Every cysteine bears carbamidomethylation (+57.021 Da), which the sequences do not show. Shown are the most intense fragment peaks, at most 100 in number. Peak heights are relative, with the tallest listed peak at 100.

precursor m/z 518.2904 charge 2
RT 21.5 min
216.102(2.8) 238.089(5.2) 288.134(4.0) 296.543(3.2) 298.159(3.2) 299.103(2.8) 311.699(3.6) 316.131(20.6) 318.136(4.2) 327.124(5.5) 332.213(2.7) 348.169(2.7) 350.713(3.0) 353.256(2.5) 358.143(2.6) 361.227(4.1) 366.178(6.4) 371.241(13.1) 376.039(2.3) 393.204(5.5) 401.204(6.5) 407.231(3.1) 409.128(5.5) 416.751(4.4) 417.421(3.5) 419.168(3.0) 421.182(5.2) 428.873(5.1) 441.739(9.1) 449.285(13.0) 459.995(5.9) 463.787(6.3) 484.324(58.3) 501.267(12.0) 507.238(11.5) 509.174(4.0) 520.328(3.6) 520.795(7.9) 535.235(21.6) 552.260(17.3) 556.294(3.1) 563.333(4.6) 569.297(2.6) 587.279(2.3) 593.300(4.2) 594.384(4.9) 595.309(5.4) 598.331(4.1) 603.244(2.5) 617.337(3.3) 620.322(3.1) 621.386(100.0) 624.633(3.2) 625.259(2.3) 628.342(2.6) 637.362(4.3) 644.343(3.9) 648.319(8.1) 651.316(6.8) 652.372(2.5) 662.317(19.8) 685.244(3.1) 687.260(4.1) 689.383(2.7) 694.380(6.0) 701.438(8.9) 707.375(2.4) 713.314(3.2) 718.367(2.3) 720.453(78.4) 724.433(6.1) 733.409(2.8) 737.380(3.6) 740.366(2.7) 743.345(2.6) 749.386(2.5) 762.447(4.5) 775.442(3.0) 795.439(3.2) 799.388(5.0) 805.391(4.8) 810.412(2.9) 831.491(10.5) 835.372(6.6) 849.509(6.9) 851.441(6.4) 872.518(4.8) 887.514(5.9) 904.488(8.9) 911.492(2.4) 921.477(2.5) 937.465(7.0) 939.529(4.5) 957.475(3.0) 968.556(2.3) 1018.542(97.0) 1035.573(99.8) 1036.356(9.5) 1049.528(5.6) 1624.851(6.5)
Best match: WEVHLVPR (prob. 0.99)
Share of listed intensity explained: 44%
Backbone bonds with an ion: 5 of 7
From protein: Complement C5 (C5, P01031)
Residues: 775-782
Organism: Homo sapiens
Observed mass: 1034.566 Da
Stretches of unproven order: V6-R8
Labelled peaks: 288.13 [a2], 316.13 [b2], 348.17 [int(EVH-H2O)], 366.18 [int(EVH)], 371.24 [y3], 484.32 [y4], 552.26 [b4], 621.39 [y5], 720.45 [y6], 831.49 [y7-H2O], 849.51 [y7], 1035.57 [prec]

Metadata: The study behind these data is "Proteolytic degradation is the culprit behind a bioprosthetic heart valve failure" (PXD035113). organism=Homo sapiens. Proteolysis: trypsin. The mass spectrometer used for acquisition was maXis.